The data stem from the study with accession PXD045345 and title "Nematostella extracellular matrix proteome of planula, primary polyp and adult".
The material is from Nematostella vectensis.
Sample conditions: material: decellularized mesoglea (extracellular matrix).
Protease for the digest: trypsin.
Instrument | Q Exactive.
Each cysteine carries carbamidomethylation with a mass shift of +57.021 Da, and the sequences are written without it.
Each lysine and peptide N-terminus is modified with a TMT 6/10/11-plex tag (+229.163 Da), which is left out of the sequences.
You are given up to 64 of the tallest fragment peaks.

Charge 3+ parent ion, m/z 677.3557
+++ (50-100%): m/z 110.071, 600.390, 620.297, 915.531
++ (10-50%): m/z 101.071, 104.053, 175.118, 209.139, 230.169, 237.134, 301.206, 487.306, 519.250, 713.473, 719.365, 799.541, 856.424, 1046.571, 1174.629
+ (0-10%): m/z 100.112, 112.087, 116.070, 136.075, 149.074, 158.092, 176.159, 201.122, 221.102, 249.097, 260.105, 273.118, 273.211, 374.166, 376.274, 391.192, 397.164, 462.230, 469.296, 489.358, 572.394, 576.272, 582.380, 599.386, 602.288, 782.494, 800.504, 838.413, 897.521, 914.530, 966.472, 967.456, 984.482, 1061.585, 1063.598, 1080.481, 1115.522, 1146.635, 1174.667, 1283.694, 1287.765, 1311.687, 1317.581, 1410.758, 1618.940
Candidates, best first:
#1 AVSLISDMQHVTGATDR (99%)
Intensity explained: 89%
Bonds covered: 14 of 16
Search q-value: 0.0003
Protein match: Eukaryotic translation initiation factor 3 subunit F (NEMVEDRAFT_v1g230299, A7SIV6)
Taxon: Nematostella vectensis
Residues whose order the peaks leave open: V2-S3, T15-D16
Peak assignments:
mz,ion
175.118,y1
391.192,y3
462.230,y4
519.250,y5
620.297,y6
719.365,y7
856.424,y8
984.482,y9
1115.522,y10
1317.581,y12
301.206,b1
487.306,b3
600.390,b4
713.473,b5
800.504,b6
915.531,b7
1046.571,b8
1174.629,b9
1311.687,b10
1410.758,b11
158.092,y1-NH3
273.118,y2-NH3
374.166,y3-NH3
602.288,y6-H2O
838.413,y8-H2O
966.472,y9-H2O
967.456,y9-NH3
469.296,b3-H2O
582.380,b4-H2O
782.494,b6-H2O
897.521,b7-H2O
273.211,a1
572.394,a4
1146.635,a9
1283.694,a10
201.122,int. SL
209.139,int. HV-CO
237.134,int. HV
260.105,int. MQ
397.164,int. MQH
101.071,imm. Q
104.053,imm. M
110.071,imm. H
112.087,imm. R-NH3
230.169,intact tag